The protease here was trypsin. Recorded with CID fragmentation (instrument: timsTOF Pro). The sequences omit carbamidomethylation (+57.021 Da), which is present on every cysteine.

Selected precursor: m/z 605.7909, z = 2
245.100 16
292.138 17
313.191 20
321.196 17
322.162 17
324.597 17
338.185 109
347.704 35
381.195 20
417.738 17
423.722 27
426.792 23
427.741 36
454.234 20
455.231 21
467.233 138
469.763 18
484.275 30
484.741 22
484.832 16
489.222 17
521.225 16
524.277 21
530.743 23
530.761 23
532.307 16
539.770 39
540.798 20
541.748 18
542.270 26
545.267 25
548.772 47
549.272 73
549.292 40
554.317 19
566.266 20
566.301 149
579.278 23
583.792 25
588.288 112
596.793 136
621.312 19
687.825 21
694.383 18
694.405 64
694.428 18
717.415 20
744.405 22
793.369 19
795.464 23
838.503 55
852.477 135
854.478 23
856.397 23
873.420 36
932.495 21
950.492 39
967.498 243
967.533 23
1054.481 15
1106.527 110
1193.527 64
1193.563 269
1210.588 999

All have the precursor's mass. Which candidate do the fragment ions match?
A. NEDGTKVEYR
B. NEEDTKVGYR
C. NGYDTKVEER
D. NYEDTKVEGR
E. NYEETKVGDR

Answer: A
Matched b and y fragment ions: 7 for A, 3 for B, 1 for C, 2 for D and 2 for E.

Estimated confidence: secure
Peak identities: y2+ (338.185) | y5++ (347.704) | y7-H2O++ (417.738) | y3+ (467.233) | y9-H2O++ (539.770) | y9++ (548.772) | y4-NH3+ (549.272) | y4+ (566.301) | precursor-H2O++ (596.793) | y5+ (694.383) | y7+ (852.477) | b8+ (873.420) | y8+ (967.498) | precursor+ (1210.588)